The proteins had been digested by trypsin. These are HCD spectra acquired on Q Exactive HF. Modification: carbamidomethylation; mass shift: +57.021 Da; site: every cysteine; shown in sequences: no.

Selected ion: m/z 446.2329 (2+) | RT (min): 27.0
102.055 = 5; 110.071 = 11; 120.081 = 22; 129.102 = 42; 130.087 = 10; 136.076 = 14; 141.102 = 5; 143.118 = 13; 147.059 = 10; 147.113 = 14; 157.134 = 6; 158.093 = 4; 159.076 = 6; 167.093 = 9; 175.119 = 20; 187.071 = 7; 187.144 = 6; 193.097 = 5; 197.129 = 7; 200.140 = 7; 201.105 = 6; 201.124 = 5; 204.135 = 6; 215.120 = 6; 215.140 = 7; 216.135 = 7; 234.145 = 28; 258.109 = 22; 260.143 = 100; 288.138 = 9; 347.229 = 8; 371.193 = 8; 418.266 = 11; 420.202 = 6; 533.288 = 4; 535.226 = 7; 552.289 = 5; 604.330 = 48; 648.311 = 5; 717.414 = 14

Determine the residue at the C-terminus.
Lysine, written K.

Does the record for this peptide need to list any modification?
Yes; carbamylation on the N-terminus.

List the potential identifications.
(carb)-MLGEALSK (85%)

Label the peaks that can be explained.
147.11  y1 +K
234.15  y2 +S
347.23  y3 +L
418.27  y4 +A
604.33  y6 +GE
717.41  y7 +L
288.14  b2 +(carb)-ML
129.10  y1-H2O
130.09  y1-NH3
216.14  y2-H2O
201.12  y4-NH3++
147.06  a1
260.14  a2
159.08  internal GE-CO
187.07  internal GE
258.11  internal GEA
371.19  internal LGEA
102.06  Imm-E

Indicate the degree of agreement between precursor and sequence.
Since the calculated m/z is 446.2339, the error works out to -2.1 ppm.

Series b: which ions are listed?
b2.